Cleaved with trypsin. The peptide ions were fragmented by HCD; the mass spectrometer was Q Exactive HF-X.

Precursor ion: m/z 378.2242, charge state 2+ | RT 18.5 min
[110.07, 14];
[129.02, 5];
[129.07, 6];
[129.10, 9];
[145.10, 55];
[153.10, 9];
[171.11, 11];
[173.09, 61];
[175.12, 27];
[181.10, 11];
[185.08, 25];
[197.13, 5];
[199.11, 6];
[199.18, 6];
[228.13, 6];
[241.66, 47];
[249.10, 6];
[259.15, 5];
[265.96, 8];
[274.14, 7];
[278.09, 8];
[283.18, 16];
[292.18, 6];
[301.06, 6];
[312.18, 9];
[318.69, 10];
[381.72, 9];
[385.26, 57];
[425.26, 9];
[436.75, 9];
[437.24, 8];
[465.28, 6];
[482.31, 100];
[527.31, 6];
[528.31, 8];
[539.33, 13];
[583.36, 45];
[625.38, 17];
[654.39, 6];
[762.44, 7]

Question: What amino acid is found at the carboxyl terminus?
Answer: Arginine, i.e. R.

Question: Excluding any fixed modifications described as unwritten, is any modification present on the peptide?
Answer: Negative.

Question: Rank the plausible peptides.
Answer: TATPPLR
How sure: near certain, 99%

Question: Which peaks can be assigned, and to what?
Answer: 175.12 -> y1 +R, 385.26 -> y3 +PL, 482.31 -> y4 +P, 241.66 -> y4++, 583.36 -> y5 +T, 292.18 -> y5++, 654.39 -> y6 +A, 173.09 -> b2 +TA, 274.14 -> b3 +T, 465.28 -> y4-NH3, 283.18 -> y5-H2O++, 318.69 -> y6-H2O++, 145.10 -> a2, 171.11 -> int TP-CO, 181.10 -> int TP-H2O, 199.11 -> int TP

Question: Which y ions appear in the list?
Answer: y1, y3, y4, y5 and y6.

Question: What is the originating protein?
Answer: Protein kinase sch9 (A0A0F7SGV1), residues 95 to 101.

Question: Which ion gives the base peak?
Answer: What appears at m/z 482.31 is y4, namely the last 4 residues (PPLR), charge 1+.